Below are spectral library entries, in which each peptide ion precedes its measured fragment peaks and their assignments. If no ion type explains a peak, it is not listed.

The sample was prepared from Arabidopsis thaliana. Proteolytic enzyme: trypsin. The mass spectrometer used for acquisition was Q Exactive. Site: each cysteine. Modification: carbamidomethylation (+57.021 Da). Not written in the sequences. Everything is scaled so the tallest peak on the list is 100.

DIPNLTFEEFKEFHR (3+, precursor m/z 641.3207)
432.235 15 y6(2+)
459.247 19 y3
565.281 51 y13(3+)
588.287 32 y4
634.803 20 y9(2+)
685.335 60 y10(2+)
716.386 36 y5
741.879 66 y11(2+)
798.894 50 y12(2+)
847.421 100 y13(2+)
863.458 18 y6
992.495 14 y7
1268.598 64 y9
1369.662 29 y10
Posterior probability: 99%